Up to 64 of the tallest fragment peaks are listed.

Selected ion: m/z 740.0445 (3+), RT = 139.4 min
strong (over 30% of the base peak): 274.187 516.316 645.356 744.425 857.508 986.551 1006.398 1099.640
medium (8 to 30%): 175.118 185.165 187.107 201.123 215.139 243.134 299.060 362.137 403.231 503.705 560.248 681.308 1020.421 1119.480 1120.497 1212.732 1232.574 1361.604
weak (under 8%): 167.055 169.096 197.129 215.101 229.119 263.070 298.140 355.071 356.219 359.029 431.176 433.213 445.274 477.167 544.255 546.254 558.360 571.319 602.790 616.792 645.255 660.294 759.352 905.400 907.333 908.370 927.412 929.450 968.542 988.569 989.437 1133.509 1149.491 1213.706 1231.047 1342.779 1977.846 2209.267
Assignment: VDM[Oxidation]VDDK[Carboxymethyl]ELLELVELEVR (fair, 70%)
Precursor neutral mass: 2217.112 Da
Marked peaks: y1 175.118 | a2 187.107 | int(VE-CO) 201.123 | b2 215.101 | int(EL-CO) 215.139 | int(VE) 229.119 | int(EL) 243.134 | int(DM[Oxidation]) 263.070 | y2 274.187 | b3-CH4SO 298.140 | int(ELL) 356.219 | b3 362.137 | y3 403.231 | int(DK[Carboxymethyl]E) 431.176 | int(DM[Oxidation]VD) 477.167 | b8++ 503.705 | y4 516.316 | b9++ 560.248 | b10++ 616.792 | y5 645.356 | b11++ 681.308 | y6 744.425 | y7 857.508 | y8-H2O 968.542 | y8 986.551 | b8 1006.398 | y9 1099.640 | b9 1119.480 | y10 1212.732 | b10 1232.574 | b11 1361.604

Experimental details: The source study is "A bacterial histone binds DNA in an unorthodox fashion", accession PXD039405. Sample details: organism: Bdellovibrio bacteriovorus; material: cells; extract: whole cell extract; method: Q Exactive, HCD, 120 min gradient. For digestion, trypsin was used. The method of fragmentation was HCD.